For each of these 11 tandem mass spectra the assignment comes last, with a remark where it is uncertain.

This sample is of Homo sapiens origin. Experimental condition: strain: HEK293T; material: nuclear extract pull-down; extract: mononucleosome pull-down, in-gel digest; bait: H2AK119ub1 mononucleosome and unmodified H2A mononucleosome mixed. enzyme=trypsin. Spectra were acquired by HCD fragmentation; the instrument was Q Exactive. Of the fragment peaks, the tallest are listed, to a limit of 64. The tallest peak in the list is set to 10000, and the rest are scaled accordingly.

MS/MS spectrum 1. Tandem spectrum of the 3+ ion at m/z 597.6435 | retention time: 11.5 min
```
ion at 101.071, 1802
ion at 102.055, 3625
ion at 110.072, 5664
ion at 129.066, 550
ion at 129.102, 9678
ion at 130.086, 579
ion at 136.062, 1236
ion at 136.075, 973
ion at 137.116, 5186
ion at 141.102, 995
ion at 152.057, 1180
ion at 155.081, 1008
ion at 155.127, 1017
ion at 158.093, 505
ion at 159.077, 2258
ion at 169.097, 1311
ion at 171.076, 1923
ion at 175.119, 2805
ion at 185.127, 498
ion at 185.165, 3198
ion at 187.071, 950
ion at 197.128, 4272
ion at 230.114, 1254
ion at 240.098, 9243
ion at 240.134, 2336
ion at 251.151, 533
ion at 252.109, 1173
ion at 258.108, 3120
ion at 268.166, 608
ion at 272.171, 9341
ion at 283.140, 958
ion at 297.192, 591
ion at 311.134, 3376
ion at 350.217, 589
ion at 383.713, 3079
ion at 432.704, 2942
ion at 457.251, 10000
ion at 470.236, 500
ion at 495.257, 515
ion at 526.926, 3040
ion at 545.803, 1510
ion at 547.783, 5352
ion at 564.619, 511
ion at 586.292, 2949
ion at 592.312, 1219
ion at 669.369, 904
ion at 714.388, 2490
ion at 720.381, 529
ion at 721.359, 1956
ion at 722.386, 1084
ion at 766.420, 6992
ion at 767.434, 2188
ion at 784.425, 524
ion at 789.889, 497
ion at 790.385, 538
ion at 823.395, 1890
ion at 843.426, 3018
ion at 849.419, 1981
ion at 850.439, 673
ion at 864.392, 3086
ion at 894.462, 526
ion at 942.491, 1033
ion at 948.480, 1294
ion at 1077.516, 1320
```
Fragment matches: -
Candidates: no peptide assigned
Measured neutral mass: 1789.909 Da

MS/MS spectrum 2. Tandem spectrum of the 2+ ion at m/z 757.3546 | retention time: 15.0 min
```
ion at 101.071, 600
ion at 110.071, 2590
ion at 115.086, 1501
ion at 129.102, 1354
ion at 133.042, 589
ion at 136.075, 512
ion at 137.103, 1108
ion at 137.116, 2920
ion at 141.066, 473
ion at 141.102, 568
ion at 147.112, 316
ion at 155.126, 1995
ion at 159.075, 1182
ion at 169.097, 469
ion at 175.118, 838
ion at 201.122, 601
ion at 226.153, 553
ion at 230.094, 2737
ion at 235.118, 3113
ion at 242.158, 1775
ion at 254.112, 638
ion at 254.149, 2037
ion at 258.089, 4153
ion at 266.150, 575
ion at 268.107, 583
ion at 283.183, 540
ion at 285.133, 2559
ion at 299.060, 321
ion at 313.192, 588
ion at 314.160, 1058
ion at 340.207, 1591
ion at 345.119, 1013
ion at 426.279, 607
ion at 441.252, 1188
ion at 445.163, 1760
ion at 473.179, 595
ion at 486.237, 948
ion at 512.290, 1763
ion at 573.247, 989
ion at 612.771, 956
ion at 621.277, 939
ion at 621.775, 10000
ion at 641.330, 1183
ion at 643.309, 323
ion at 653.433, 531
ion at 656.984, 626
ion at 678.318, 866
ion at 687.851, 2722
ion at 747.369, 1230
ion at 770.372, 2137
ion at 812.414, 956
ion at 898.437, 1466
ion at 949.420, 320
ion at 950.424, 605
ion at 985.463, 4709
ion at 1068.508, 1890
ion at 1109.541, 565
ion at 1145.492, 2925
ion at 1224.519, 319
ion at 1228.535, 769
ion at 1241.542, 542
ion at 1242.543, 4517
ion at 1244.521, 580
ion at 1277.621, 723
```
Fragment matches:
101.071 → immonium Q
133.042 → immonium C(cam)
137.116 → y1-H2O
141.066 → b2-H2O
155.126 → y1
159.075 → b2
201.122 → int. SL
230.094 → int. PC(cam)-CO
254.149 → b3-H2O
258.089 → int. PC(cam)
283.183 → y3
340.207 → y4
345.119 → int. PC(cam)S
441.252 → y5
473.179 → int. PC(cam)SQ
512.290 → y6
573.247 → y11++
612.771 → y12-H2O++
621.775 → y12++
641.330 → y7
678.318 → y13++
770.372 → y8
898.437 → y9
985.463 → y10
1145.492 → y11
1242.543 → y12
Candidates:
1. ASLPC(cam)SQEEATGGAK(+8) - 99%
Theoretical neutral mass: 1512.6970 Da
Cleavages seen: 12 of 14
Taxon: Homo sapiens
Measured neutral mass: 1512.695 Da
Order taken from the database: A1-S2, G13-A14

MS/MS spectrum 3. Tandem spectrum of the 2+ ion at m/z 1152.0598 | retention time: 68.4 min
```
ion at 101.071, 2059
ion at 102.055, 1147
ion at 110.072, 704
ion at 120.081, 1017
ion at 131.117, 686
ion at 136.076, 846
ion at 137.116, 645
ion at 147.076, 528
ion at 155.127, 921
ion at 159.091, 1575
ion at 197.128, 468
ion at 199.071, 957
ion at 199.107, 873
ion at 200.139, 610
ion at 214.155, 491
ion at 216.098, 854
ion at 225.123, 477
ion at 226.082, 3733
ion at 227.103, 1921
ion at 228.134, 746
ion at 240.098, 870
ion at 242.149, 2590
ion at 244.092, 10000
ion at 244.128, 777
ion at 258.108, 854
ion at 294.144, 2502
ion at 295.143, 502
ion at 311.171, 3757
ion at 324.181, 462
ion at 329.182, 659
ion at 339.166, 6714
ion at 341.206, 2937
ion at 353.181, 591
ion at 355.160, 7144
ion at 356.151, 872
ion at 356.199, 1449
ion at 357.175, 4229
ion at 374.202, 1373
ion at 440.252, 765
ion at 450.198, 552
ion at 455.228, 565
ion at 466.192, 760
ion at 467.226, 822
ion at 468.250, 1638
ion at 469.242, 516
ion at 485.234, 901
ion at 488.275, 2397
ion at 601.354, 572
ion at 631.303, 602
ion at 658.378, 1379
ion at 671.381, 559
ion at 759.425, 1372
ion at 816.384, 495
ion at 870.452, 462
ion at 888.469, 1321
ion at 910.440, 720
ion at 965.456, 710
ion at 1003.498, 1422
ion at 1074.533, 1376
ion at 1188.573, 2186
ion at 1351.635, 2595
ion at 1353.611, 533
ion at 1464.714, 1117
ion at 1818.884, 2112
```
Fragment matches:
101.071 → immonium Q
102.055 → a1
120.081 → immonium F
136.076 → immonium Y
137.116 → y1-H2O
155.127 → y1
159.091 → immonium W
199.107 → int. PE-CO
200.139 → int. NL-CO
214.155 → int. LQ-CO
216.098 → a2
226.082 → b2-H2O
227.103 → int. PE
228.134 → int. NL
240.098 → int. EQ-H2O
242.149 → int. LQ
244.092 → b2
258.108 → int. EQ
324.181 → y2-NH3
329.182 → a3
339.166 → b3-H2O
341.206 → y2
355.160 → int. QPE
357.175 → b3
467.226 → b4-H2O
485.234 → b4
488.275 → y3
601.354 → y4
631.303 → int. PEQIY
658.378 → y5
759.425 → y6
870.452 → y7-H2O
888.469 → y7
965.456 → y16-NH3++
1003.498 → y8
1074.533 → y9
1188.573 → y10
1351.635 → y11
1464.714 → y12
1818.884 → y15
Candidates:
1. ENLQPEQIYNADETGLFWK(+8) - 99%
Theoretical neutral mass: 2302.0997 Da
Cleavages seen: 15 of 18
Taxon: Homo sapiens
Measured neutral mass: 2302.105 Da
Order taken from the database: E1-N2, P5-Q7

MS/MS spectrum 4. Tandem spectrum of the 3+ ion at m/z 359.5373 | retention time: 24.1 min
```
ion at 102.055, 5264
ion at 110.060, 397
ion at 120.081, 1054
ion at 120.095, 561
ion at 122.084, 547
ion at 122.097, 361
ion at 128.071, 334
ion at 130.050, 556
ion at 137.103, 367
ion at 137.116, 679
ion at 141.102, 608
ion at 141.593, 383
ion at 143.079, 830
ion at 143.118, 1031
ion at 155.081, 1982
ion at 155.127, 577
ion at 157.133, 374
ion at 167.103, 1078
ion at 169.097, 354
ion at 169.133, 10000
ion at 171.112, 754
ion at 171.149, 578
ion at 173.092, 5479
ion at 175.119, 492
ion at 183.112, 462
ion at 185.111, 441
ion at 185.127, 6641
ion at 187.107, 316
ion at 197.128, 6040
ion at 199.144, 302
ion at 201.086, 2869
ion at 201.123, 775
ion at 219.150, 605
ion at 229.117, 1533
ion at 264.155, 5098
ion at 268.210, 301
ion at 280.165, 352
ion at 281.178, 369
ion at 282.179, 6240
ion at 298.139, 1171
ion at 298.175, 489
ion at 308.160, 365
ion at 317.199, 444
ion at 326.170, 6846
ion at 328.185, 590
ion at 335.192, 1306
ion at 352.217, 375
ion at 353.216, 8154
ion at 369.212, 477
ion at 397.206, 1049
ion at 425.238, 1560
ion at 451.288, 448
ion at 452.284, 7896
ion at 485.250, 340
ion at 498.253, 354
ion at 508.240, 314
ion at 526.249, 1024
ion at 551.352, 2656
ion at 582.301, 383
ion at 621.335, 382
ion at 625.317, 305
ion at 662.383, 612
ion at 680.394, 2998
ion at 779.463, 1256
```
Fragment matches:
102.055 → immonium E
141.102 → int. AP-CO
141.593 → y2++
143.118 → int. VA-CO
169.097 → int. AP
169.133 → int. PV-CO
171.112 → int. VA
171.149 → int. VV-CO
173.092 → a2
185.127 → y1
197.128 → int. PV
199.144 → int. VV
201.086 → b2
201.123 → int. VE-CO
229.117 → int. VE
282.179 → y2
298.139 → b3
308.160 → int. EPV-H2O
326.170 → int. EPV
328.185 → int. VEV
353.216 → y3
369.212 → a4
397.206 → b4
425.238 → int. PVEV
452.284 → y4
498.253 → a5
508.240 → b5-H2O
526.249 → b5
551.352 → y5
625.317 → b6
662.383 → y6-H2O
680.394 → y6
779.463 → y7
Candidates:
1. AEPVEVVAPR(+10) - 99%
Theoretical neutral mass: 1075.5901 Da
Cleavages seen: 8 of 9
Taxon: Homo sapiens
Measured neutral mass: 1075.590 Da
Order taken from the database: A1-E2

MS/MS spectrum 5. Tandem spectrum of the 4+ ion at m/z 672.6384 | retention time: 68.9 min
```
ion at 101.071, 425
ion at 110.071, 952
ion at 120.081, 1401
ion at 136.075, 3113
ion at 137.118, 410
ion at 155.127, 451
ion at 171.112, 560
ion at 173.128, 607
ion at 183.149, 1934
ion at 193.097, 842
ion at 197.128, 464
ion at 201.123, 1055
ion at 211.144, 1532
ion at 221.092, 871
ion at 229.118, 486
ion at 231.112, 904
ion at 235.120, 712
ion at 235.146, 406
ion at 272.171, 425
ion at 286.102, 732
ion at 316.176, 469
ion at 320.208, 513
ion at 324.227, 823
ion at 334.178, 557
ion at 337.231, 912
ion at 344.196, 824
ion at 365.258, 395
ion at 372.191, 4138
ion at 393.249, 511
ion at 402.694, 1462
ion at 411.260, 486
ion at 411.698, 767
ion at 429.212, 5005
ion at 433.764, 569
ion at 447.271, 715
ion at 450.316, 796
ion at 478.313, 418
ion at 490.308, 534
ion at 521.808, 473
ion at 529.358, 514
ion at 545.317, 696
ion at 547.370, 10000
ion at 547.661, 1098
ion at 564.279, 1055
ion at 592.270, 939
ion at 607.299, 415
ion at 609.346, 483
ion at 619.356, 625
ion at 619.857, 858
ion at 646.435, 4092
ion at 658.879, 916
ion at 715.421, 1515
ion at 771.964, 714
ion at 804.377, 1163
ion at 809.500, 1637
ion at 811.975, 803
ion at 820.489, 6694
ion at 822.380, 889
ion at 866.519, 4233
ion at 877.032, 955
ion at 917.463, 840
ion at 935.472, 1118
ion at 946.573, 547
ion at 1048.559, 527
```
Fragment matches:
101.071 → immonium Q
110.071 → immonium H
235.120 → b2
272.171 → y2
316.176 → b3-H2O
324.227 → int. LLP
402.694 → b7-H2O++
411.260 → int. SLLP
411.698 → b7++
447.271 → b4
545.317 → y9++
607.299 → b5
609.346 → y10++
658.879 → y11++
715.421 → y12++
771.964 → y13++
804.377 → b7-H2O
811.975 → y14-NH3++
820.489 → y14++
877.032 → y15++
917.463 → b8-H2O
935.472 → b8
1048.559 → b9
Candidates:
1. HPVLC(cam)QSLLPILVQH(cam)ITGPVRPR - 65%
Measured neutral mass: 2686.524 Da

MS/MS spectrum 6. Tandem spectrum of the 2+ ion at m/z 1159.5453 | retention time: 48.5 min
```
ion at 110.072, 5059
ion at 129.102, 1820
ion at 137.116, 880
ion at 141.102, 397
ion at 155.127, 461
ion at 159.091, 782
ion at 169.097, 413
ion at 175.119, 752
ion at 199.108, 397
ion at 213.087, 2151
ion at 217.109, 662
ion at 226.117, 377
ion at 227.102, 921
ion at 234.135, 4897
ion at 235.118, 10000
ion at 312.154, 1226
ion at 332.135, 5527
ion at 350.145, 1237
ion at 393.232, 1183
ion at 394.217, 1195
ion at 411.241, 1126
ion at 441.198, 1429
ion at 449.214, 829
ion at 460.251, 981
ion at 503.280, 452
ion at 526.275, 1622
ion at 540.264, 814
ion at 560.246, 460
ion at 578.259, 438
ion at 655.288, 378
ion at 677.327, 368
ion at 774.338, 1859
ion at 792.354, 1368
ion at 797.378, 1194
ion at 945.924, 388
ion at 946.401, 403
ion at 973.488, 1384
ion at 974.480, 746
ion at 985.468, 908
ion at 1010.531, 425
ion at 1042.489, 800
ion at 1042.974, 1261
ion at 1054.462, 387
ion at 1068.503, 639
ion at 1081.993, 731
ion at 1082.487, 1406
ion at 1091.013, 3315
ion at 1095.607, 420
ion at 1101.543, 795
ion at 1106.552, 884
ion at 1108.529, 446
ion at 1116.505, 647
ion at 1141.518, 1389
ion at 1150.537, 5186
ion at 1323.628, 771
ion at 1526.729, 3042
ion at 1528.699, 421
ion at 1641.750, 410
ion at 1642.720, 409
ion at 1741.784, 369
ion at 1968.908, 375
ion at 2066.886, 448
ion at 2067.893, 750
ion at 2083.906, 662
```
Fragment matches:
110.072 → immonium H
137.116 → y1-H2O
155.127 → y1
159.091 → immonium W
213.087 → int. PD
217.109 → b2-H2O
235.118 → b2
312.154 → int. PDV
332.135 → b3-H2O
350.145 → b3
393.232 → y3-H2O
394.217 → y3-NH3
411.241 → y3
441.198 → int. PDVE
449.214 → b4
526.275 → y4
540.264 → int. PDVEV
560.246 → b5-H2O
578.259 → b5
655.288 → int. PDVEVD
677.327 → b6
774.338 → b7-H2O
792.354 → b7
945.924 → b16-NH3++
1042.489 → y17++
1081.993 → y18-H2O++
1082.487 → b18++
1091.013 → y18++
1106.552 → y8
1150.537 → parent-H2O++
1526.729 → y12
1641.750 → y13
1968.908 → y16
Candidates:
1. HPDVEVDGFSELR(+10)WDDQQK(+8) - 99%
Theoretical neutral mass: 2317.0730 Da
Cleavages seen: 11 of 18
Taxon: Homo sapiens
Measured neutral mass: 2317.076 Da
Order taken from the database: G8-E11, L12-D15

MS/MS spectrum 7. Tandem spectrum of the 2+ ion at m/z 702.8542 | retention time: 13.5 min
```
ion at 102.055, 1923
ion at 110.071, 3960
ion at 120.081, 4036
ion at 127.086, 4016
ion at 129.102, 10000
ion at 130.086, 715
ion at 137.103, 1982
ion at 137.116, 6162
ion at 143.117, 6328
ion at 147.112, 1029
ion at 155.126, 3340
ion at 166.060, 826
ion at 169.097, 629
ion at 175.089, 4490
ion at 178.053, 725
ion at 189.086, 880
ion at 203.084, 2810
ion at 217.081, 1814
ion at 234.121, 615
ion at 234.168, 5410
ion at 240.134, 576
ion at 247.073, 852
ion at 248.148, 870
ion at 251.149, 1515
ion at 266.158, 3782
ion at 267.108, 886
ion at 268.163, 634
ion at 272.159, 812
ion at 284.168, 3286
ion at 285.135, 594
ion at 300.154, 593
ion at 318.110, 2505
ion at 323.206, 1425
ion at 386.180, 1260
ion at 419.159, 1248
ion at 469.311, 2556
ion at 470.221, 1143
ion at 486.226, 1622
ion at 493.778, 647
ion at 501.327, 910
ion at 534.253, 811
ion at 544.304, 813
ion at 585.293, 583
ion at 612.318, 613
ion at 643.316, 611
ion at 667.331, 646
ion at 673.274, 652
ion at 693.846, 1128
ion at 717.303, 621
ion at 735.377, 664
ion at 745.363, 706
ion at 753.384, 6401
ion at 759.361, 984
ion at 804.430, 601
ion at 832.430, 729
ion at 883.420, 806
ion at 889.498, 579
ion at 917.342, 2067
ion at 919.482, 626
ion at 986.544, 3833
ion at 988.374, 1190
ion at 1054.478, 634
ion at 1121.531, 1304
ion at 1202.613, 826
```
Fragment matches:
102.055 → immonium E
137.116 → y1-H2O
155.126 → y1
175.089 → a2
203.084 → b2
266.158 → y2-H2O
268.163 → int. PAV
284.168 → y2
318.110 → b3
419.159 → b4
470.221 → int. PAVSD
486.226 → y4
493.778 → y9++
501.327 → int. PK(+8)PAV
544.304 → y10++
585.293 → y5
667.331 → y12++
693.846 → parent-H2O++
735.377 → y7-H2O
753.384 → y7
889.498 → y8
919.482 → b9
986.544 → y9
1121.531 → b11
1202.613 → y11
Candidates:
1. AMDTPK(+8)PAVSDEK(+8) - 99%
Theoretical neutral mass: 1403.6937 Da
Cleavages seen: 10 of 12
Taxon: Homo sapiens
Measured neutral mass: 1403.694 Da
Order taken from the database: P7-A8, S10-D11

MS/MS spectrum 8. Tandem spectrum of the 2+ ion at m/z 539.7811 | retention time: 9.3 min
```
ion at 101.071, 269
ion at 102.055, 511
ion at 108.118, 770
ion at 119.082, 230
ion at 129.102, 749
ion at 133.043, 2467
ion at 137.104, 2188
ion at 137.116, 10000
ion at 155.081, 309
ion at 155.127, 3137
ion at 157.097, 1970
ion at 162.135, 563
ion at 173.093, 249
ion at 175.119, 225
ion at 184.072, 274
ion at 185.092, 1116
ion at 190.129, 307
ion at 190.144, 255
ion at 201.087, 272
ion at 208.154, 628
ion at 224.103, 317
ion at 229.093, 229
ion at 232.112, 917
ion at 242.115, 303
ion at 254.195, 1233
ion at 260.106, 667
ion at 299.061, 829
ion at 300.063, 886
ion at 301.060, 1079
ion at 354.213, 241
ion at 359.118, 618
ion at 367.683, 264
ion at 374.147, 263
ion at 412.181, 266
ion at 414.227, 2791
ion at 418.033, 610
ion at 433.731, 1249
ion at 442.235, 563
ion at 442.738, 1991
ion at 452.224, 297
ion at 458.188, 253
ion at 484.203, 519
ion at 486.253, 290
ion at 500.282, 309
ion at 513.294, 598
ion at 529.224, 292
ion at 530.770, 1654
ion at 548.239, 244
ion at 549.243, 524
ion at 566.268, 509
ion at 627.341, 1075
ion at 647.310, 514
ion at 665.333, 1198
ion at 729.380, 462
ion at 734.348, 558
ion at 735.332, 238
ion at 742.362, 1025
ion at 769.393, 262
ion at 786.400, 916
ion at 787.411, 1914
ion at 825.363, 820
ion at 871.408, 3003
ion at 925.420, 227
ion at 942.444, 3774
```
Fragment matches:
102.055 → immonium E
133.043 → immonium C(cam)
137.116 → y1-H2O
155.127 → y1
190.144 → b2-H2O
208.154 → b2
254.195 → y2
359.118 → int. EDN
374.147 → int. NVC(cam)
414.227 → y3
452.224 → b4
458.188 → int. EDNV
513.294 → y4
530.770 → parent-H2O++
549.243 → b5-NH3
566.268 → b5
627.341 → y5
665.333 → b6
742.362 → y6
825.363 → b7
871.408 → y7
925.420 → y8-NH3
942.444 → y8
Candidates:
1. K(+8)AEDNVC(cam)VK(+8) - 99%
Theoretical neutral mass: 1077.5459 Da
Cleavages seen: 8 of 8
Taxon: Homo sapiens
Measured neutral mass: 1077.548 Da
Order taken from the database: none

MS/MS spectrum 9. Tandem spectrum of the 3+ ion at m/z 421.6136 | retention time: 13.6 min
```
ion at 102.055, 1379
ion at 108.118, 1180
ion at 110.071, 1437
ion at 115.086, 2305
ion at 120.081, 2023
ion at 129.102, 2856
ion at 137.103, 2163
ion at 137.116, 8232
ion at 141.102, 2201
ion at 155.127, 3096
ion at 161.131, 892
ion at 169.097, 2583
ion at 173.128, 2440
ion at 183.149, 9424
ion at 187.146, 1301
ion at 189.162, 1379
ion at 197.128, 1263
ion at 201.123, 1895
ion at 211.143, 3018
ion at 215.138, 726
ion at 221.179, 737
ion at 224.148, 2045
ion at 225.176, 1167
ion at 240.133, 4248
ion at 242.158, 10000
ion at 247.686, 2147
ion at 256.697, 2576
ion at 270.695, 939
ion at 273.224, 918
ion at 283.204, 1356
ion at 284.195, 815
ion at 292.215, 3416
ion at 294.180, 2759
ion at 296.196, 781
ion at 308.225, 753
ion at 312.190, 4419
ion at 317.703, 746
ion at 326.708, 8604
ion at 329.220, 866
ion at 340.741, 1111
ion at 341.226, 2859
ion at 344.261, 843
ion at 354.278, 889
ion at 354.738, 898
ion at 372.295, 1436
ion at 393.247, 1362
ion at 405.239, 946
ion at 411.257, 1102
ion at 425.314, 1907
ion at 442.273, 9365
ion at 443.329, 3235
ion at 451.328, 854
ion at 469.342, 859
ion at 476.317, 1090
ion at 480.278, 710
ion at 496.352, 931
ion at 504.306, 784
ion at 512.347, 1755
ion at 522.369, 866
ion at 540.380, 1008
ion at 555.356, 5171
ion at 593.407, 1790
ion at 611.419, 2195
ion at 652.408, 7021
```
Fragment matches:
137.116 → b2++
141.102 → int. PA-CO
155.127 → y1
169.097 → int. PA
173.128 → int. TV-CO
183.149 → int. PI-CO
197.128 → int. VP
201.123 → int. TV
211.143 → int. PI
215.138 → int. IT
224.148 → y2-H2O
240.133 → int. PAA
242.158 → y2
270.695 → b5++
273.224 → b2
294.180 → int. PIT-H2O
312.190 → int. PIT
317.703 → y6-H2O++
326.708 → y6++
341.226 → y3
354.278 → b3-H2O
354.738 → b7++
372.295 → b3
411.257 → int. PITV
442.273 → y4
469.342 → b4
522.369 → b5-H2O
540.380 → b5
555.356 → y5
593.407 → b6-H2O
611.419 → b6
652.408 → y6
Candidates:
1. K(+8)K(+8)VPAAPITVSK(+8) - 99%
Theoretical neutral mass: 1261.8184 Da
Cleavages seen: 10 of 11
Taxon: Homo sapiens
Measured neutral mass: 1261.819 Da
Order taken from the database: none

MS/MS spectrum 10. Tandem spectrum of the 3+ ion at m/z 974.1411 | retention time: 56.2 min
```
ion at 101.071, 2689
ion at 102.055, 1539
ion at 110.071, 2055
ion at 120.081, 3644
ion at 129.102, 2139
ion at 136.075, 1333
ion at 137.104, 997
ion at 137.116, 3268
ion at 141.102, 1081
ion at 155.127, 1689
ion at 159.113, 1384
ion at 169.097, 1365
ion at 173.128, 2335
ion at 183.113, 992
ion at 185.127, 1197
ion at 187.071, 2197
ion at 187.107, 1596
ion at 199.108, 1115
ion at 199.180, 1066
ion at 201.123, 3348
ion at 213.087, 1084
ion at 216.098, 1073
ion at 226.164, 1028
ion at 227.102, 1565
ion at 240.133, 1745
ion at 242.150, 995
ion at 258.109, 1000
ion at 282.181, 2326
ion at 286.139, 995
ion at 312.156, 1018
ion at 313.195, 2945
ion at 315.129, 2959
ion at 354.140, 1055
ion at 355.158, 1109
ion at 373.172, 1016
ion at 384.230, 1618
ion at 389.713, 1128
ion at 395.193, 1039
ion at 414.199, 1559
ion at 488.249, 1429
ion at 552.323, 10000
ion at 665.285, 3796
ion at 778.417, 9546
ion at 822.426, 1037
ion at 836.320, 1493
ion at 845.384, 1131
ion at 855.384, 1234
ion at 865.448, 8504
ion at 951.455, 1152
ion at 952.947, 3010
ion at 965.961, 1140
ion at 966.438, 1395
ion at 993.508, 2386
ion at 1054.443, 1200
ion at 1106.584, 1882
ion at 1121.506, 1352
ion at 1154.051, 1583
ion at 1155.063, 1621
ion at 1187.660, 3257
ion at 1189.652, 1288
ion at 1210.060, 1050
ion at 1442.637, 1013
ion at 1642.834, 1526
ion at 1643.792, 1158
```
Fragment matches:
101.071 → immonium Q
102.055 → immonium E
110.071 → immonium H
120.081 → immonium F
136.075 → immonium Y
137.116 → y1-H2O
141.102 → int. PA-CO
155.127 → y1
159.113 → int. SV-CO
169.097 → int. PA
173.128 → a2
183.113 → b2-H2O
187.071 → int. GE
187.107 → int. SV
199.108 → int. PE-CO
201.123 → b2
213.087 → int. PD
216.098 → int. QS
226.164 → y2
227.102 → int. PE
240.133 → int. PAA
242.150 → int. LQ
258.109 → int. EQ
282.181 → b3-H2O
286.139 → int. VGE
312.156 → int. PDV
313.195 → y3
315.129 → int. GEQ
354.140 → int. THD
355.158 → int. EQP
373.172 → int. SVGE
384.230 → y4
389.713 → y8++
395.193 → int. PEPA
414.199 → int. VGEQ
488.249 → y10-H2O++
552.323 → y6
665.285 → int. PDVTHD
778.417 → y8
865.448 → y9
993.508 → y10
1106.584 → y11
1154.051 → y21++
1642.834 → y15
Candidates:
1. LSVGEQPDVTHDPYEFLQSPEPAASAK(+8) - 90%
Theoretical neutral mass: 2919.4018 Da
Cleavages seen: 12 of 26
Taxon: Homo sapiens
Measured neutral mass: 2919.401 Da
Order taken from the database: L1-S2, V3-Q6, P7-D12, P13-F16, P20-E21, P22-A23

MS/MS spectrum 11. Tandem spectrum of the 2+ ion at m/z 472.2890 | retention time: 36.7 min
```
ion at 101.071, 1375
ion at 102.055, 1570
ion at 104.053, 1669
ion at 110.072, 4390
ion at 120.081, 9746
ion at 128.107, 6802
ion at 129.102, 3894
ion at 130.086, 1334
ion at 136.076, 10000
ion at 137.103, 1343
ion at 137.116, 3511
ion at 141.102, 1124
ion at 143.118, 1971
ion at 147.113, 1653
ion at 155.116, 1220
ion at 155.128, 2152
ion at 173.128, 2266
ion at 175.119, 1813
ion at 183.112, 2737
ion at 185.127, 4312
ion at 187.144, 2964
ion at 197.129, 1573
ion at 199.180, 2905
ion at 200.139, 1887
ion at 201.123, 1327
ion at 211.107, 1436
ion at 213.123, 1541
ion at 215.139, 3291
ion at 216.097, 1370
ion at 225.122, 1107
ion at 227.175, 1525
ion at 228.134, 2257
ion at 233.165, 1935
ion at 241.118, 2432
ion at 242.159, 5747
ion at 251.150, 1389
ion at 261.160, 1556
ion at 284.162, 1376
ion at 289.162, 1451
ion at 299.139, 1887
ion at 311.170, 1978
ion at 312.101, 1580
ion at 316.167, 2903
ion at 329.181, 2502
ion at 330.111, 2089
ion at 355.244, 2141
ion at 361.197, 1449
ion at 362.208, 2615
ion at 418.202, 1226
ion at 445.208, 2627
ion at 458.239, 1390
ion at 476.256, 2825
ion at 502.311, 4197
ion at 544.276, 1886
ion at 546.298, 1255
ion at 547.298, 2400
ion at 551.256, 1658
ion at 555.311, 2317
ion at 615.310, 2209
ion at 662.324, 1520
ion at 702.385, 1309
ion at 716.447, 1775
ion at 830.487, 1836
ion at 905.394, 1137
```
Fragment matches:
120.081 → immonium F
137.116 → y1-H2O
155.128 → y1
200.139 → a2
211.107 → b2-NH3
228.134 → b2
242.159 → y2
311.170 → b3-H2O
329.181 → b3
355.244 → y3
362.208 → int. TIF
502.311 → y4
716.447 → y6
830.487 → y7
Candidates:
1. INTIFISK(+8) - 99%
Theoretical neutral mass: 942.5630 Da
Cleavages seen: 7 of 7
Taxon: Homo sapiens
Measured neutral mass: 942.563 Da
Order taken from the database: none